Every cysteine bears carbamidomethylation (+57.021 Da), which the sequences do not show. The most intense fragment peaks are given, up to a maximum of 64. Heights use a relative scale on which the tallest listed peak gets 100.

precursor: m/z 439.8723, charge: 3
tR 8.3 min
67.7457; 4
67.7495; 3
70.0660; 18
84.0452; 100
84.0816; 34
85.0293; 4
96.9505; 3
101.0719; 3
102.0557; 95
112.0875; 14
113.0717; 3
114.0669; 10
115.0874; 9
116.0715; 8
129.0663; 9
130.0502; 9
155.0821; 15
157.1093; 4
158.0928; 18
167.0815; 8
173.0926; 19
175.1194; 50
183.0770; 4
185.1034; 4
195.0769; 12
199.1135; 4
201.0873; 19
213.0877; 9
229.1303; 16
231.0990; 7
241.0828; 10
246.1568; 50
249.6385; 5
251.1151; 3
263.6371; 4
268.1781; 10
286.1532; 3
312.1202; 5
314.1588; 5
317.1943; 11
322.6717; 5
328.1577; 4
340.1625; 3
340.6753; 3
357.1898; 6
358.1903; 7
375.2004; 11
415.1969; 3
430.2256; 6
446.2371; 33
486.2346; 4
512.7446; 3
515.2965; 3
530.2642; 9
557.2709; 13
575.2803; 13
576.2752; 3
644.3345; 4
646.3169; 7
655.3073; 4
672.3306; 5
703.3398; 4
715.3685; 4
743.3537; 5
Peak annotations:
m/z 175.12: y1
m/z 246.16: y2
m/z 317.19: y3
m/z 446.24: y4
m/z 703.34: y6
m/z 430.23: y7²⁺
m/z 530.26: y9²⁺
m/z 157.11: y1-H2O
m/z 158.09: y1-NH3
m/z 229.13: y2-NH3
m/z 557.27: y5-NH3
m/z 486.23: y8-NH3²⁺
m/z 241.08: b2-H2O
m/z 312.12: b3-H2O
m/z 102.06: a1
m/z 231.10: a2
m/z 173.09: EA-CO internal
m/z 183.08: EA-H2O internal
m/z 201.09: EA internal
m/z 286.15: ER internal
m/z 357.19: AER internal
m/z 415.20: ERE internal
m/z 84.05: immonium E-H2O
m/z 101.07: immonium Q
m/z 112.09: immonium R-NH3
Suggested sequence: EEAEREQEAAR, almost certain
Elemental formula: C51H84N18O23 | Theoretical neutral mass: 1316.5957 Da | Precursor error: -0.5 ppm | Cleavages seen: 7 of 10 | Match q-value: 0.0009 | Measured neutral mass: 1316.595 Da

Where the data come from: Enzyme: trypsin. These are HCD spectra.